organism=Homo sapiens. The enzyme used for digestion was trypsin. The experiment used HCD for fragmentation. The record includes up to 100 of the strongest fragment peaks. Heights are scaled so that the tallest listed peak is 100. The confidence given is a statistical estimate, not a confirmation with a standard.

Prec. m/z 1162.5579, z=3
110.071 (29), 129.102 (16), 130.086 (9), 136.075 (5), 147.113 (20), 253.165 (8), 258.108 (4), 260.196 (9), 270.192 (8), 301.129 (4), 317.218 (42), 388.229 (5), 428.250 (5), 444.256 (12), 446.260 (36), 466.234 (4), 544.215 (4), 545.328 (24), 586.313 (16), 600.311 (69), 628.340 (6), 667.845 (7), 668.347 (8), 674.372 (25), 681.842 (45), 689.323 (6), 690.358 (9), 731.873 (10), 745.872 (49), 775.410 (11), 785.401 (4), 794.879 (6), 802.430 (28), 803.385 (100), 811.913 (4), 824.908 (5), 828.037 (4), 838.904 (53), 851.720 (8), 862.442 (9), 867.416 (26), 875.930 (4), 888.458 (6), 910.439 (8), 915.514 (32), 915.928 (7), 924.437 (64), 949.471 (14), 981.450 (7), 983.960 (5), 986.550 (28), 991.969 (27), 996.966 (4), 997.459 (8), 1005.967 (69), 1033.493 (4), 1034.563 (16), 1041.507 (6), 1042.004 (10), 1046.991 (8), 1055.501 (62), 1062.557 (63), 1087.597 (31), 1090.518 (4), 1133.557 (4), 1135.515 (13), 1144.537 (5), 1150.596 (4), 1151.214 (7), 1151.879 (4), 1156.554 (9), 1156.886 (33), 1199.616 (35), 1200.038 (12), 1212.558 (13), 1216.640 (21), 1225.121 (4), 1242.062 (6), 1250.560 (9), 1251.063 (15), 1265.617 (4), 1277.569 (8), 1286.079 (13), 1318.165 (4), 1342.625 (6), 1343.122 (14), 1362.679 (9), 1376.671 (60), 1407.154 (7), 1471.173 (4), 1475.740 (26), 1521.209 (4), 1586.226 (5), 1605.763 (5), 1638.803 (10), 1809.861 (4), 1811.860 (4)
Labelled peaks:
147.113: y1
260.196: y2
317.218: y3
446.260: y4
545.328: y5
674.372: y6
802.430: y7
915.514: y8
986.550: y9
1087.597: y10
1216.640: y11
1376.671: y12
1475.740: y13
1638.803: y14
1809.861: y16
1212.558: y21²⁺
270.192: b2
444.256: b4
628.340: b6
775.410: b7
862.442: b8
949.471: b9
1062.557: b10
1199.616: b11
600.311: b11²⁺
1362.679: b12
681.842: b12²⁺
745.872: b13²⁺
1605.763: b14
803.385: b14²⁺
838.904: b15²⁺
867.416: b16²⁺
924.437: b17²⁺
1005.967: b18²⁺
1055.501: b19²⁺
1135.515: b20²⁺
1200.038: b21²⁺
1250.560: b22²⁺
1286.079: b23²⁺
1342.625: b24²⁺
1471.173: b26²⁺
129.102: y1-H2O
130.086: y1-NH3
428.250: y4-H2O
785.401: y7-NH3
253.165: b2-NH3
466.234: b9-H2O²⁺
794.879: b14-NH3²⁺
915.928: b17-NH3²⁺
996.966: b18-H2O²⁺
997.459: b18-NH3²⁺
1046.991: b19-NH3²⁺
1277.569: b23-NH3²⁺
1034.563: a10
1156.554: parent-H2O³⁺
1156.886: parent-NH3³⁺
258.108: internal-QE
301.129: internal-HY
544.215: internal-HYQD
110.071: imm(H)
136.075: imm(Y)
1251.063: b22²⁺ isotope
1343.122: b24²⁺ isotope
Proposed peptides:
* LRSSPSFSSLHYQDAGNYVC(cam)ETALQEVEGLK: very strong
Modifications: carbamidomethylation on C20
Mass error: -1.4 ppm
Matched intensity: 86%
Cleavages seen: 27 of 30
Taxon: Homo sapiens
Neutral mass: 3484.652 Da